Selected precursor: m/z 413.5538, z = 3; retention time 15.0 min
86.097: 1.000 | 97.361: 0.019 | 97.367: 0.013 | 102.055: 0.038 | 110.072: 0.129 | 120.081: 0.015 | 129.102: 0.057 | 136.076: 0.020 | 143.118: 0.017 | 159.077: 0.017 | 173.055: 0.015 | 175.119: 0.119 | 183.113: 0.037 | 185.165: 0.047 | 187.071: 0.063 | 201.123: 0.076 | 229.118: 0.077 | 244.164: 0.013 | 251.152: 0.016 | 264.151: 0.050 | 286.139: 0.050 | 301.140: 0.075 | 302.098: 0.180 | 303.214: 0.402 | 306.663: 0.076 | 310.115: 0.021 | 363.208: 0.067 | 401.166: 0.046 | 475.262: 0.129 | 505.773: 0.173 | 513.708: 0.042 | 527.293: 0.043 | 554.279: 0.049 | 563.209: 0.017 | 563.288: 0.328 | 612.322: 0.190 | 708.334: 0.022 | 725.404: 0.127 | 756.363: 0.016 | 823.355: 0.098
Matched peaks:
175.119  y1
303.214  y2
475.262  y4
612.322  y5
306.663  y5++
725.404  y6
363.208  y6++
505.773  y9++
563.288  y10++
229.118  b2
286.139  b3
554.279  y10-H2O++
201.123  a2
159.077  int GE-CO
173.055  int DG
187.071  int GE
251.152  int LH
302.098  int DGE
310.115  int HGD
401.166  int DGEV
86.097  immonium L/I
102.055  immonium E
110.072  immonium H
Assignment: IDGEVLHGDKR (almost certain)
Modified residues: none | Elemental formula: C52H87N17O18 | Matched intensity: 85% | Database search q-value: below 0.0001 | Protein's organism: Paracoccus denitrificans | Neutral mass: 1237.640 Da | Order not shown by the fragments: E4-V5, G8-D9

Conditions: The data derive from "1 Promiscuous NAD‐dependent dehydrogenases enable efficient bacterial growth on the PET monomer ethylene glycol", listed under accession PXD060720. The origin of the sample is Paracoccus denitrificans SD1. The sample: material: cells. enzyme=trypsin. How were the spectra acquired? On Orbitrap Exploris 480, using HCD.